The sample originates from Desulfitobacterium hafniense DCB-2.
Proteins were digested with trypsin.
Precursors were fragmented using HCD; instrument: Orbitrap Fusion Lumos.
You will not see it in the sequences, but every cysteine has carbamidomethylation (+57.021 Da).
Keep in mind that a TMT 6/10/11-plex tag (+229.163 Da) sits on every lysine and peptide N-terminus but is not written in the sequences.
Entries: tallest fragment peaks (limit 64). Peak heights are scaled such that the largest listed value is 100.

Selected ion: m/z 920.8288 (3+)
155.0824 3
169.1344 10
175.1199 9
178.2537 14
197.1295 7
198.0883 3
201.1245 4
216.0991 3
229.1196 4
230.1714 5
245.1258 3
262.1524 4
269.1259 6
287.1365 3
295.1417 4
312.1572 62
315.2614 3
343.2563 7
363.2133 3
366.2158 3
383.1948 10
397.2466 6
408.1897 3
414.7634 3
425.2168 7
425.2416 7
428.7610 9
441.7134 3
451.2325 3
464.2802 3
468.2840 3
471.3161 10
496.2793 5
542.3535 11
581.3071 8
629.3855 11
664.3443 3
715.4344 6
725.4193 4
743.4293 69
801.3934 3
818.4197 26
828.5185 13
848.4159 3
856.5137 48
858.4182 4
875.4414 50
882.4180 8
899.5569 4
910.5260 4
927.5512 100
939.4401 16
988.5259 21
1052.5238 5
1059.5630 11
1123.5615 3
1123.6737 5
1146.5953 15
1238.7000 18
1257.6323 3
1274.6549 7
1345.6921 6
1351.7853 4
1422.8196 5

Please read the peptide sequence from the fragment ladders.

The precursor sits at m/z 920.8288 with charge 3+, so the neutral mass is 2759.465 Da.

Start at 19.018 (water plus a proton) and follow the y series from the C-terminus:
y1 175.1199: +156.1021 = R
y2 262.1524: +87.0325 = S
y3 425.2168: +163.0644 = Y
y 581.3071: +156.0903 = a gap, perhaps R, or G + V
y 882.4180: +301.1109 = a gap, perhaps D + W
y 939.4401: +57.0221 = G
y 1052.5238: +113.0837 = L/I
y 1123.5615: +71.0377 = A
The last y ion falls 1636.91 short of MH+, which corresponds to residues not identified by this step

Reading the b ions from the N-terminus, with a proton (1.007) as the start:
b1 343.2563: +342.2490 = L/I with the terminal +229.16
b2 471.3161: +128.0598 = Q
b3 542.3535: +71.0374 = A
b4 629.3855: +87.0320 = S
b5 743.4293: +114.0438 = N
b6 856.5137: +113.0844 = L/I
b7 927.5512: +71.0375 = A
b9 1123.6737: +196.1225 = a gap, perhaps P + V
b10 1238.7000: +115.0263 = D
b11 1351.7853: +113.0853 = L/I
b12 1422.8196: +71.0343 = A

Joining the ladders at b 1422.8196 and y 1123.5615: 215.10 = a gap, perhaps N + T, or Q + S

Sequence with mass gaps: LQASNLA[gap 196.1225]DLA[gap 215.10]ALG[gap 301.1109][gap 156.0903]YSR. L is written for L/I.

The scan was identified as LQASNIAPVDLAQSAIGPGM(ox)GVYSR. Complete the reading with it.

- PV: calculated 196.121, observed 196.1225
- QS: calculated 215.091, observed 215.10
- PGM(ox): calculated 301.110, observed 301.1109
- GV: calculated 156.090, observed 156.0903
Calculated mass 2759.448 Da; observed 2759.465 Da.

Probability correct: 0.99
Peak assignments: b(7) (927.5512), b(5) (743.4293), int PVD (312.1572), y(9)-CH4SO (875.4414), b(6) (856.5137), y(8)-CH4SO (818.4197), y(10)-CH4SO (988.5259), b(10) (1238.7000), y(9) (939.4401), y(12)-CH4SO (1146.5953), a(6) (828.5185), b(4) (629.3855), y(11)-CH4SO (1059.5630), b(3) (542.3535), int PV-CO (169.1344), b(2) (471.3161), int APVD (383.1948), y(1) (175.1199), y(5) (581.3071), y(8) (882.4180), y(3) (425.2168), int PVDL (425.2416), y(13)-CH4SO (1274.6549), b(1) (343.2563), int PV (197.1295), a(5) (715.4344), int QAS-H2O (269.1259), y(14)-CH4SO (1345.6921), y(10) (1052.5238), intact tag (230.1714), b(9) (1123.6737), int PVDLA (496.2793), b(12) (1422.8196), b(5)-H2O (725.4193), y(2) (262.1524), b(7)-NH3 (910.5260), int DL (229.1196), a(7) (899.5569), b(11) (1351.7853), int DL-CO (201.1245), y(3)-NH3 (408.1897), int QS-H2O (198.0883), y(2)-NH3 (245.1258), int QAS (287.1365), int QS (216.0991), y(11) (1123.5615), int GP (155.0824), a(1) (315.2614), y(6)-CH4SO (664.3443), y(8)(2+) (441.7134)